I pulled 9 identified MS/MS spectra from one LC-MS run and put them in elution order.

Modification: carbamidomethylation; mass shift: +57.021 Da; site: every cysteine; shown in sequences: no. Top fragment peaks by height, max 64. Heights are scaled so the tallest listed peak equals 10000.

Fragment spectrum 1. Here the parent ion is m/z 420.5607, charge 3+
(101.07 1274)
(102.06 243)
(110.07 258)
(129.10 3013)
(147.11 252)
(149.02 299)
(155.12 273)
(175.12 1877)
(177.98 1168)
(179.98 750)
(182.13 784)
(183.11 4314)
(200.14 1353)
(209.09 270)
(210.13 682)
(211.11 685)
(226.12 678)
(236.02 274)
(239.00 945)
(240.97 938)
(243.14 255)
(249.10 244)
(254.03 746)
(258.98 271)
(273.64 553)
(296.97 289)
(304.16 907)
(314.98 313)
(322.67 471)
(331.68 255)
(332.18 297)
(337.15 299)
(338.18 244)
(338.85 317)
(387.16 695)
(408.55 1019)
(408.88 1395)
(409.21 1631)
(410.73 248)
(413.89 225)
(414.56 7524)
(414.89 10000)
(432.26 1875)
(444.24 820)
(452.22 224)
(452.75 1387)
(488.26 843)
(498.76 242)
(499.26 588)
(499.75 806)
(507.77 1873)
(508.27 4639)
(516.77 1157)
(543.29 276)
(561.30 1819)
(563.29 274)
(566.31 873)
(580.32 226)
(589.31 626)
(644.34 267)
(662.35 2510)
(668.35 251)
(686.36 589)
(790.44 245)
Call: QVQNKTEKER
Assignment confidence: very high
Lower-ranked matches: n/a
Modified residues: none | Matched intensity: 62%
Assignments: 175.12 = y1 +R | 304.16 = y2 +E | 432.26 = y3 +K | 561.30 = y4 +E | 662.35 = y5 +T | 331.68 = y5++ | 790.44 = y6 +K | 452.75 = y7++ +N | 516.77 = y8++ +Q | 566.31 = y9++ +V | 543.29 = b9++ | 644.34 = y5-H2O | 322.67 = y5-H2O++ | 444.24 = y7-NH3++ | 507.77 = y8-H2O++ | 508.27 = y8-NH3++ | 210.13 = b2-H2O | 211.11 = b2-NH3 | 338.18 = b3-H2O | 452.22 = b4-H2O | 580.32 = b5-H2O | 101.07 = a1 | 200.14 = a2 | 414.56 = p-H2O+++ | 414.89 = p-NH3+++ | 243.14 = int NK | 102.06 = Imm-E

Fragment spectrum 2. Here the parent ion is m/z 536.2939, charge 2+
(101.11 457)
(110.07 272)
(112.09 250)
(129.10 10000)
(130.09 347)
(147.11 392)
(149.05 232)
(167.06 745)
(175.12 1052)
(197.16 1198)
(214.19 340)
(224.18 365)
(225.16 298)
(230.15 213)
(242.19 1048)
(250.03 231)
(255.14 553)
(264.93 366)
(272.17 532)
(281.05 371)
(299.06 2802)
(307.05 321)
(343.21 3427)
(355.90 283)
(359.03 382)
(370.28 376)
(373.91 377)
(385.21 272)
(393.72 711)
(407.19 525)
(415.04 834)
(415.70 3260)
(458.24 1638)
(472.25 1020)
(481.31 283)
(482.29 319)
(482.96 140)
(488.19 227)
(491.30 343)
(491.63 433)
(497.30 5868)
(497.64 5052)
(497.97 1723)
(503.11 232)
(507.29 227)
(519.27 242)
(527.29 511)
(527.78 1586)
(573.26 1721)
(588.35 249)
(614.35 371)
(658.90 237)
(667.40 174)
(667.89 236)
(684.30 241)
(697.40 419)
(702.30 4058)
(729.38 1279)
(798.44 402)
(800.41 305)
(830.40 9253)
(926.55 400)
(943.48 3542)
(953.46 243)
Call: KIKEDDAPR
Assignment confidence: very high
Lower-ranked matches: n/a
Modified residues: none | Matched intensity: 50%
Assignments: 175.12 = y1 +R | 272.17 = y2 +P | 343.21 = y3 +A | 458.24 = y4 +D | 573.26 = y5 +D | 702.30 = y6 +E | 830.40 = y7 +K | 415.70 = y7++ | 943.48 = y8 +I | 472.25 = y8++ | 242.19 = b2 +KI | 370.28 = b3 +K | 614.35 = b5 +ED | 729.38 = b6 +D | 255.14 = y2-NH3 | 684.30 = y6-H2O | 407.19 = y7-NH3++ | 224.18 = b2-H2O | 225.16 = b2-NH3 | 481.31 = b4-H2O | 101.11 = a1 | 214.19 = a2 | 527.29 = p-H2O++ | 527.78 = p-NH3++ | 112.09 = Imm-R-NH3

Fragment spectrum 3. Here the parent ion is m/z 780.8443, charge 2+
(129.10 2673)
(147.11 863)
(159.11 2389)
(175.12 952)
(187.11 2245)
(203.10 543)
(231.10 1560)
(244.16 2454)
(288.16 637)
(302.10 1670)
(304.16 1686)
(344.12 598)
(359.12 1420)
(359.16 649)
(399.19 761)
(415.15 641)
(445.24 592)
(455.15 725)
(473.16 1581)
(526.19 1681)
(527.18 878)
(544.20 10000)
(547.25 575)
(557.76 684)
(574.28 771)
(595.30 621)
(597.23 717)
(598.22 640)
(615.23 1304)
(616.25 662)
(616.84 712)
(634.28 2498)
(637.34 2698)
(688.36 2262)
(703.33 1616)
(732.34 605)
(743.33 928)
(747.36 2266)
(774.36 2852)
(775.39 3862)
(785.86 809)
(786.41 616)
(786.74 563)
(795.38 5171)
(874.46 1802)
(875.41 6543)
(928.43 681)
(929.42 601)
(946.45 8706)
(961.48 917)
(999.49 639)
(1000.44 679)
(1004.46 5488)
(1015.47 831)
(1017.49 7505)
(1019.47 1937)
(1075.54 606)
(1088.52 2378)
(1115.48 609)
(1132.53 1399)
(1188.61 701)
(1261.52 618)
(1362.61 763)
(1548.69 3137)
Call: (carb)-SGNGNAAATAEENSPK
Assignment confidence: high
Lower-ranked matches: n/a
Modified residues: carbamylation on the N-terminus | Matched intensity: 34%
Assignments: 147.11 = y1 +K | 244.16 = y2 +P | 445.24 = y4 +NS | 574.28 = y5 +E | 703.33 = y6 +E | 774.36 = y7 +A | 875.41 = y8 +T | 946.45 = y9 +A | 1017.49 = y10 +A | 1088.52 = y11 +A | 129.10 = y1-H2O | 928.43 = y9-H2O | 929.42 = y9-NH3 | 597.23 = b7-H2O | 598.22 = b7-NH3

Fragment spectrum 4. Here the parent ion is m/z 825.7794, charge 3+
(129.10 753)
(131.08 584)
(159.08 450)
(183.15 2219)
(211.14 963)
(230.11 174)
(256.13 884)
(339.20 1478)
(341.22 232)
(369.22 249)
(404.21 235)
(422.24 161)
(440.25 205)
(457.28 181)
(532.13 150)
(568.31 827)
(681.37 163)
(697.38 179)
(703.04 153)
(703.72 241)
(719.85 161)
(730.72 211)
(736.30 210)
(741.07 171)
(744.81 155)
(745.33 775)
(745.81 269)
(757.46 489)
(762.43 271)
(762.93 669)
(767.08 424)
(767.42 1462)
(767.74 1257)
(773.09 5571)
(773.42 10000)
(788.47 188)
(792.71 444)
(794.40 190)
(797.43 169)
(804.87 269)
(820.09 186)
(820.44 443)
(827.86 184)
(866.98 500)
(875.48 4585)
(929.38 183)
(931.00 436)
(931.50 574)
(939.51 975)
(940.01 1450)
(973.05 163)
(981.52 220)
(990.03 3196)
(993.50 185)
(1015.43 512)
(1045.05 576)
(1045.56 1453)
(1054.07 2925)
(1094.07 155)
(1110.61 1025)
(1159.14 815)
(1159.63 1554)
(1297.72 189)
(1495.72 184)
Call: SAPIQTQPEARPEAELPKKQEK
Assignment confidence: high
Lower-ranked matches: n/a
Modified residues: none | Matched intensity: 76%
Assignments: 404.21 = y3 +QEK | 757.46 = y6 +PKK | 762.43 = y13++ | 875.48 = y15++ +PE | 939.51 = y16++ +Q | 990.03 = y17++ +T | 1054.07 = y18++ +Q | 1110.61 = y19++ +I | 1159.14 = y20++ +P | 773.09 = y20+++ | 159.08 = b2 +SA | 256.13 = b3 +P | 369.22 = b4 +I | 129.10 = y1-H2O | 866.98 = y15-NH3++ | 931.00 = y16-NH3++ | 981.52 = y17-NH3++ | 1045.05 = y18-H2O++ | 1045.56 = y18-NH3++ | 794.40 = b15-H2O++ | 131.08 = a2 | 341.22 = a4 | 820.09 = p-NH3+++ | 339.20 = int PIQ | 568.31 = int PIQTQ | 773.42 = y20+++ 13C | 931.50 = y16-NH3++ 13C | 940.01 = y16++ 13C | 1159.63 = y20++ 13C

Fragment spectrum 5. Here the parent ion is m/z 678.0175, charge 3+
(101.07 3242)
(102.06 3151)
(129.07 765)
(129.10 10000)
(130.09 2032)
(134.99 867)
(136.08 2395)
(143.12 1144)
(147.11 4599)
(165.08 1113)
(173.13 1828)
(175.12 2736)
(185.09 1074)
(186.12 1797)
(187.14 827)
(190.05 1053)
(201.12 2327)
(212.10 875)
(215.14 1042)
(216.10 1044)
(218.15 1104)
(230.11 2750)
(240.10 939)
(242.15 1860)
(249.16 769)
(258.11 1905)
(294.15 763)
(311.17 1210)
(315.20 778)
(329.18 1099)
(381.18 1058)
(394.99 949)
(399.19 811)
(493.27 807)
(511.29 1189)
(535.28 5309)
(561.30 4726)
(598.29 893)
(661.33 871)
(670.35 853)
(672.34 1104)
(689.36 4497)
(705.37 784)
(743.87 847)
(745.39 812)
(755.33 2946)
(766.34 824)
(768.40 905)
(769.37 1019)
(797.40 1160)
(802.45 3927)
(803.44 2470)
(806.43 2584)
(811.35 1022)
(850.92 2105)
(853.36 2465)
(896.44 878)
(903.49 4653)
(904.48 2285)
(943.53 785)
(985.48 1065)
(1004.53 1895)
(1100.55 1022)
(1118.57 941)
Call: QTVSLQEQNTTLQTQNAK
Assignment confidence: very high
Lower-ranked matches: n/a
Modified residues: none | Matched intensity: 58%
Assignments: 147.11 = y1 +K | 218.15 = y2 +A | 561.30 = y5 +TQN | 689.36 = y6 +Q | 802.45 = y7 +L | 903.49 = y8 +T | 1004.53 = y9 +T | 1118.57 = y10 +N | 230.11 = b2 +QT | 329.18 = b3 +V | 129.10 = y1-H2O | 130.09 = y1-NH3 | 201.12 = y2-NH3 | 1100.55 = y10-H2O | 743.87 = y13-NH3++ | 212.10 = b2-H2O | 311.17 = b3-H2O | 399.19 = b4-NH3 | 511.29 = b5-H2O | 768.40 = b7-H2O | 769.37 = b7-NH3 | 896.44 = b8-H2O | 101.07 = a1 | 672.34 = p-NH3+++ | 187.14 = int TL-CO | 215.14 = int TL | 216.10 = int NT | 240.10 = int QE-H2O | 242.15 = int LQ | 258.11 = int QE | 102.06 = Imm-E

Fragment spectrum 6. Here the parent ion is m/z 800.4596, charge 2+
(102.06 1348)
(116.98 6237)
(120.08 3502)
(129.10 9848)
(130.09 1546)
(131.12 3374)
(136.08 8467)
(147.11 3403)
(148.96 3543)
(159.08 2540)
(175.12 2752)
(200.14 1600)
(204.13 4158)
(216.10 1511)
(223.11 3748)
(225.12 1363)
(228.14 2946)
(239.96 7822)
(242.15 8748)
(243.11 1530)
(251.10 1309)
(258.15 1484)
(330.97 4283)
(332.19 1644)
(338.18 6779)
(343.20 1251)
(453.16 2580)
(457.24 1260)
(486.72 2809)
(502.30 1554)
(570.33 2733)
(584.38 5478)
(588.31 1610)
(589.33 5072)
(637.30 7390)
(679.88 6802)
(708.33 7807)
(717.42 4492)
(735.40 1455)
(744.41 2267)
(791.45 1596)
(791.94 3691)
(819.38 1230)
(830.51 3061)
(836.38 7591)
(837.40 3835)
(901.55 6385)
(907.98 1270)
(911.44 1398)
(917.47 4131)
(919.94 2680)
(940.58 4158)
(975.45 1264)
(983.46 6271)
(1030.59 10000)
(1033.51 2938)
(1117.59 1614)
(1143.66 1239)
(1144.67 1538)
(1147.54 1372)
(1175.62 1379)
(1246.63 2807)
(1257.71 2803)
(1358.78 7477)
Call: LQTNIEALKSGIQGK
Assignment confidence: very high
Lower-ranked matches: n/a
Modified residues: none | Matched intensity: 41%
Assignments: 147.11 = y1 +K | 204.13 = y2 +G | 332.19 = y3 +Q | 502.30 = y5 +GI | 589.33 = y6 +S | 717.42 = y7 +K | 830.51 = y8 +L | 901.55 = y9 +A | 1030.59 = y10 +E | 1143.66 = y11 +I | 1257.71 = y12 +N | 1358.78 = y13 +T | 679.88 = y13++ | 242.15 = b2 +LQ | 343.20 = b3 +T | 457.24 = b4 +N | 570.33 = b5 +I | 129.10 = y1-H2O | 130.09 = y1-NH3 | 735.40 = y14-NH3++ | 225.12 = b2-NH3 | 791.45 = p-H2O++ | 791.94 = p-NH3++ | 258.15 = int SGI | 102.06 = Imm-E | 1144.67 = y11 13C

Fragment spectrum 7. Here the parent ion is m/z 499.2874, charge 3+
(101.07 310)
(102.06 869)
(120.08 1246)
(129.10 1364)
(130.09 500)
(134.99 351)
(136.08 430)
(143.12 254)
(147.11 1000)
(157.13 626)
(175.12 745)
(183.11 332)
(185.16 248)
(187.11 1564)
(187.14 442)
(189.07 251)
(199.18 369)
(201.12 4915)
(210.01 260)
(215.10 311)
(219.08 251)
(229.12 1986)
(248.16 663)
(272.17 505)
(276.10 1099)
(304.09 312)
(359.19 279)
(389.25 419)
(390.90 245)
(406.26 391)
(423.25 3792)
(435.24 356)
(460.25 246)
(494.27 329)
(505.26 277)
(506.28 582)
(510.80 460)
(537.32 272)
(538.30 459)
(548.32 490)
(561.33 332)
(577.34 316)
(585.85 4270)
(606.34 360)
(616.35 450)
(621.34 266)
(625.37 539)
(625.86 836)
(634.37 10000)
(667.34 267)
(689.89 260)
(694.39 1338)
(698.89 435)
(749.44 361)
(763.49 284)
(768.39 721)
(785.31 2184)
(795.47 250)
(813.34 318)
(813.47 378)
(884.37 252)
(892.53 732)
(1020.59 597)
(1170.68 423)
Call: VEPPLRSVLEQTK
Assignment confidence: very high
Lower-ranked matches: n/a
Modified residues: none | Matched intensity: 62%
Assignments: 147.11 = y1 +K | 248.16 = y2 +T | 505.26 = y4 +EQ | 537.32 = y9++ | 1170.68 = y10 +P | 585.85 = y10++ | 390.90 = y10+++ | 634.37 = y11++ +P | 423.25 = y11+++ | 698.89 = y12++ +E | 229.12 = b2 +VE | 129.10 = y1-H2O | 130.09 = y1-NH3 | 359.19 = y3-NH3 | 625.37 = y11-H2O++ | 625.86 = y11-NH3++ | 689.89 = y12-H2O++ | 201.12 = a2 | 187.11 = int SV | 101.07 = Imm-Q | 102.06 = Imm-E

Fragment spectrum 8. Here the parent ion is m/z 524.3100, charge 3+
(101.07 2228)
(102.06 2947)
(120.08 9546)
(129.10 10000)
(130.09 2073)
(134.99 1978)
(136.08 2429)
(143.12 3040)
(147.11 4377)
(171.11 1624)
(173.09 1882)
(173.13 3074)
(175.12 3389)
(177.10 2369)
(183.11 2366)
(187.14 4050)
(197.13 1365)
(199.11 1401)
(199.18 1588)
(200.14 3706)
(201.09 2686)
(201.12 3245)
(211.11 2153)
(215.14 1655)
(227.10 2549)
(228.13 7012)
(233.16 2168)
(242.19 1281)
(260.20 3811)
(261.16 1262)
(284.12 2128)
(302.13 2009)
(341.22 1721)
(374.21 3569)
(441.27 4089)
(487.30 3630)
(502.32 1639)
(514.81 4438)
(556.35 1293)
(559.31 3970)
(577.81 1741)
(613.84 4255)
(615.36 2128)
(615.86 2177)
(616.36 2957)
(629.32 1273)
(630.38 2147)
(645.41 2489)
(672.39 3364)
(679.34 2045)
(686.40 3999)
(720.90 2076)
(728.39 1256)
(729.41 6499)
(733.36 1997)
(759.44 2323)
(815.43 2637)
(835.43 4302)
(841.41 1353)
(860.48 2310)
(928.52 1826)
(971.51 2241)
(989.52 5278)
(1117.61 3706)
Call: INLLKETEQLEIK
Assignment confidence: high
Lower-ranked matches: n/a
Modified residues: none | Matched intensity: 42%
Assignments: 147.11 = y1 +K | 260.20 = y2 +I | 502.32 = y4 +LE | 630.38 = y5 +Q | 860.48 = y7 +TE | 989.52 = y8 +E | 1117.61 = y9 +K | 559.31 = y9++ | 615.86 = y10++ +L | 672.39 = y11++ +L | 729.41 = y12++ +N | 228.13 = b2 +IN | 341.22 = b3 +L | 129.10 = y1-H2O | 130.09 = y1-NH3 | 242.19 = y2-H2O | 971.51 = y8-H2O | 720.90 = y12-NH3++ | 211.11 = b2-NH3 | 200.14 = a2 | 101.07 = Imm-Q | 102.06 = Imm-E | 616.36 = y10++ 13C

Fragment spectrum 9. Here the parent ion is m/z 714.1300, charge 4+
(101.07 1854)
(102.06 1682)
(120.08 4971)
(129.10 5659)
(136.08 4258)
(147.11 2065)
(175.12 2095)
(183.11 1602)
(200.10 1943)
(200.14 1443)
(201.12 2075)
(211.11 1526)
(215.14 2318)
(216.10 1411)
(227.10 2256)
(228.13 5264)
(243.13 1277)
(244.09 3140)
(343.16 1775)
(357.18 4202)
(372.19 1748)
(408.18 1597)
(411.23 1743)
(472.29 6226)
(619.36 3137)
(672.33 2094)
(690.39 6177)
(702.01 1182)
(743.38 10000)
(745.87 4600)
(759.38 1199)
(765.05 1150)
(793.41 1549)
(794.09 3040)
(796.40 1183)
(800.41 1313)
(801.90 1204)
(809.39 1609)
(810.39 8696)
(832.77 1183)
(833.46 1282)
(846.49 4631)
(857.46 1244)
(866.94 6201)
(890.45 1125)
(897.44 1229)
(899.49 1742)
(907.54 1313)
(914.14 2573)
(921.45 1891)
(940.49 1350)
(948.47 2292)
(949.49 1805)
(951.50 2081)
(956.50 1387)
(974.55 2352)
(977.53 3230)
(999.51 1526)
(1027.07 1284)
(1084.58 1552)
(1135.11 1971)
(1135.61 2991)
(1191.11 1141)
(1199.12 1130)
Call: INEVQTDVGVDTKHQTLQGVAFPISR selected as M+1
Assignment confidence: high
Lower-ranked matches: n/a
Modified residues: none | Matched intensity: 41%
Assignments: 175.12 = y1 +R | 472.29 = y4 +PIS | 619.36 = y5 +F | 690.39 = y6 +A | 846.49 = y8 +GV | 974.55 = y9 +Q | 899.49 = y16++ | 977.53 = y18++ +GV | 1027.07 = y19++ +V | 1084.58 = y20++ +D | 1135.11 = y21++ +T | 1199.12 = y22++ +Q | 832.77 = y23+++ +V | 228.13 = b2 +IN | 357.18 = b3 +E | 1191.11 = b22++ | 833.46 = y15-NH3++ | 211.11 = b2-NH3 | 200.14 = a2 | 951.50 = p+++ | 343.16 = int NEV | 101.07 = Imm-Q | 102.06 = Imm-E | 120.08 = Imm-F | 1135.61 = y21++ 13C

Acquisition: Sample species: Homo sapiens. Experimental condition: strain: HCC1143; material: cells; extract: HLA class I bound peptides (immunoprecipitation); method: Q Exactive. Fragmentation by HCD.